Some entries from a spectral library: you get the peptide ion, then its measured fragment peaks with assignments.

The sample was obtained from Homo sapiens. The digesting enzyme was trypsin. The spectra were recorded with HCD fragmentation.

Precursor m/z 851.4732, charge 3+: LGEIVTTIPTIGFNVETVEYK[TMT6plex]
(110.071, 15), (120.081, 35) [imm F], (136.076, 19) [imm Y], (171.113, 22) [b2], (173.128, 12), (175.119, 7), (181.097, 14), (185.165, 7), (186.123, 9), (187.072, 6)
(199.107, 15), (201.123, 10), (213.159, 10), (215.138, 9), (227.914, 6), (230.170, 29) [cleaved tag], (243.134, 7), (272.161, 7) [a3], (284.124, 7), (284.161, 6)
(294.181, 8), (298.176, 6), (300.155, 40) [b3], (319.141, 6) [internal GFN], (369.214, 8) [internal PTIG], (376.276, 47) [y1], (383.193, 6), (385.245, 10) [a4], (399.224, 8) [internal GEIV], (409.708, 6)
(413.240, 11) [b4], (424.253, 9), (437.717, 14), (438.217, 31), (473.235, 17), (473.736, 31), (488.287, 7), (496.277, 8), (512.309, 7) [b5], (524.260, 10)
(529.254, 6), (537.757, 43), (538.258, 100), (539.339, 55) [y2], (587.314, 7), (594.301, 8), (594.801, 22), (595.299, 27), (597.324, 7), (630.326, 10) [internal PTIGFN]
(668.382, 56) [y3], (696.395, 7) [b7-18], (729.394, 6), (767.449, 19) [y4], (817.407, 6), (868.497, 26) [y5], (946.466, 8), (979.531, 6) [y6-18], (997.539, 19) [y6], (1074.506, 6)
(1075.507, 19), (1096.611, 7) [y7], (1188.593, 7), (1189.600, 10)
Conf.: near certain